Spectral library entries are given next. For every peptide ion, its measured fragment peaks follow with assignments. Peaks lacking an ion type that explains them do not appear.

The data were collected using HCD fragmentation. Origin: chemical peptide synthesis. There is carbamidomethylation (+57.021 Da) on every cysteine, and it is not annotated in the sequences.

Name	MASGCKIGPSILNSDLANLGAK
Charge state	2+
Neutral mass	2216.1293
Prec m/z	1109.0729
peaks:
mass=129.102, height=10 = y(1)-H2O
mass=275.172, height=17 = y(3)
mass=289.135, height=9 = int CK
mass=305.093, height=8 = int SGC
mass=388.256, height=19 = y(4)
mass=502.299, height=17 = y(5)
mass=507.171, height=10 = b(5)
mass=573.338, height=10 = y(6)
mass=635.266, height=27 = b(6)
mass=686.423, height=24 = y(7)
mass=730.338, height=15 = b(7)-H2O
mass=748.347, height=91 = b(7)
mass=801.444, height=8 = y(8)
mass=805.368, height=33 = b(8)
mass=855.992, height=15 = y(17) 2+
mass=888.481, height=12 = y(9)
mass=936.012, height=16 = y(18) 2+
mass=971.995, height=9 = b(19) 2+
mass=1002.529, height=17 = y(10)
mass=1008.039, height=18 = y(20) 2+
mass=1036.021, height=8 = b(21) 2+
mass=1100.083, height=39 = precursor-H2O 2+
mass=1100.569, height=100 = precursor-NH3 2+
mass=1102.549, height=18 = b(11)
mass=1115.609, height=22 = y(11)
mass=1228.691, height=8 = y(12)
mass=1329.676, height=9 = b(13)
mass=1412.776, height=39 = y(14)
mass=1469.794, height=100 = y(15)
mass=1531.739, height=16 = b(15)
mass=1582.887, height=32 = y(16)
mass=1710.980, height=11 = y(17)
mass=1829.891, height=9 = b(18)
Est. probability: 99%

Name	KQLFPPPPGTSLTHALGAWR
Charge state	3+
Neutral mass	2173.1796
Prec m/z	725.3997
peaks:
mass=120.081, height=3 = b(2)-H2O 2+
mass=201.123, height=15 = int SL
mass=239.150, height=2 = b(2)-H2O
mass=240.134, height=2 = b(2)-NH3
mass=242.150, height=2 = int QL
mass=370.244, height=4 = b(3)
mass=389.218, height=3 = int QLF
mass=405.722, height=2 = y(7) 2+
mass=489.257, height=2 = y(4)
mass=500.286, height=3 = b(4)-NH3
mass=517.313, height=20 = b(4)
mass=553.297, height=3 = int PPGTSL
mass=602.341, height=3 = y(5)
mass=614.364, height=2 = b(5)
mass=673.377, height=4 = y(6)
mass=719.396, height=7 = precursor-H2O 3+
mass=732.391, height=16 = y(14) 2+
mass=751.408, height=3 = b(14) 2+
mass=780.918, height=19 = y(15) 2+
mass=786.930, height=5 = b(15) 2+
mass=810.440, height=4 = y(7)
mass=820.440, height=3 = y(16)-H2O 2+
mass=829.444, height=100 = y(16) 2+
mass=843.476, height=2 = b(16) 2+
mass=902.978, height=10 = y(17) 2+
mass=911.485, height=3 = y(8)
mass=959.522, height=3 = y(18) 2+
mass=992.022, height=3 = b(19)-NH3 2+
mass=992.522, height=4 = b(19)-NH3 2+ iso1
mass=1463.778, height=2 = y(14)
Est. probability: 99%